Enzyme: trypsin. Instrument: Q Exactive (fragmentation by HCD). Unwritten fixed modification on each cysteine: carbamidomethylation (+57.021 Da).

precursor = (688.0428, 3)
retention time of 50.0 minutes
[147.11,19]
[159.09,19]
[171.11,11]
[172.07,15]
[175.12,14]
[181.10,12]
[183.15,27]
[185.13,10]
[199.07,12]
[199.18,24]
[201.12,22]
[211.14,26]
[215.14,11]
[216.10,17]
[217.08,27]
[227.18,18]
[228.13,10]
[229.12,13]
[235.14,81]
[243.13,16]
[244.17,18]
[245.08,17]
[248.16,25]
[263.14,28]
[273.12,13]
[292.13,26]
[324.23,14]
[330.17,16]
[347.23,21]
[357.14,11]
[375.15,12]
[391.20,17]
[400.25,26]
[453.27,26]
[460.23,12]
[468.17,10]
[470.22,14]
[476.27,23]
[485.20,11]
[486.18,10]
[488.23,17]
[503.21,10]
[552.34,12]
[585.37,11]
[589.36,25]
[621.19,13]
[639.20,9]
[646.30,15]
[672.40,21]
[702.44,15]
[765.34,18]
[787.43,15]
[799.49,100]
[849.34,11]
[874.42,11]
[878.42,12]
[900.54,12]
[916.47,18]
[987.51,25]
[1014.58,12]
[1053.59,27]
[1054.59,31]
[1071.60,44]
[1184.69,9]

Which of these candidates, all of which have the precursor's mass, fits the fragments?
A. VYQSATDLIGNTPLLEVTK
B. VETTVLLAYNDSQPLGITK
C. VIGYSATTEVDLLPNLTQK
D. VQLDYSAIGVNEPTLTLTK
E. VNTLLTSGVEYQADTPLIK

Option A. Ion types: b and y; matched: 16 for A, 4 for B, 1 for C, 3 for D and 1 for E.

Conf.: near certain, 99%
Peaks accounted for:
147.11	y1
171.11	internal IG
172.07	internal GN
183.15	internal PL-CO
199.07	internal TD-H2O
199.18	internal LI-CO
201.12	internal VT
211.14	internal PL
215.14	internal LE-CO
216.10	internal QS
217.08	internal TD
227.18	internal LI
229.12	internal DL
235.14	a2
243.13	internal LE
248.16	y2
263.14	b2
273.12	internal GNT
292.13	internal YQ
324.23	internal PLL
330.17	internal TDL
347.23	y3
375.15	internal SATD
391.20	b3
400.25	y7^2+
453.27	internal PLLE
476.27	y4
552.34	internal PLLEV
589.36	y5
702.44	y6
765.34	b7
799.49	y7
878.42	b8
900.54	y8
1014.58	y9
1053.59	y10-H2O
1071.60	y10
1184.69	y11